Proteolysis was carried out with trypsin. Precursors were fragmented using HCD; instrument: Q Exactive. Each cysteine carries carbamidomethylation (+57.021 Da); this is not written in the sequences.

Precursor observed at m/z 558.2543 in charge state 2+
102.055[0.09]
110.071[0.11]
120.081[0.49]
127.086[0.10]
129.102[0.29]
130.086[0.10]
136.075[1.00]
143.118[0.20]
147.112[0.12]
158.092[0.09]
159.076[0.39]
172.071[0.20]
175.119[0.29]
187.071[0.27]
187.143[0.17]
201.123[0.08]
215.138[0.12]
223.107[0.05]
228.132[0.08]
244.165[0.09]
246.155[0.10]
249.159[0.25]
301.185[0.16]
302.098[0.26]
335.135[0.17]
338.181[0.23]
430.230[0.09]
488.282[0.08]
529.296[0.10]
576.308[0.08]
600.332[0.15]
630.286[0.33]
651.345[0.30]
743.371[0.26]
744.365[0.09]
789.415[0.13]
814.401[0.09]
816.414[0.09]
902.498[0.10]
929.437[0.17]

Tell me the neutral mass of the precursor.
First m/z − 1.00728, then × 2: 1114.494 Da.

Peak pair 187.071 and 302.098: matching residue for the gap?
Peak-to-peak difference 115.027; matches aspartate (D), residue mass 115.027.

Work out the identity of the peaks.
{"175.119": "y(1) +R", "338.181": "y(2) +Y", "630.286": "y(4) +YE", "743.371": "y(5) +L", "814.401": "y(6) +A", "929.437": "y(7) +D", "187.071": "b(2) +DA", "302.098": "b(3) +D", "158.092": "y(1)-NH3", "159.076": "a(2)", "102.055": "immonium E", "136.075": "immonium Y"}

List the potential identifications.
DADALYEYR
Probability correct: 99%
Alternatives: none

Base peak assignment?
m/z 136.075 is labelled immonium Y, which refers to the immonium ion of tyrosine.

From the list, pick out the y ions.
y1, y2, y4, y5, y6 and y7.

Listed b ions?
b2 and b3.

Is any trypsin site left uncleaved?
No site was missed.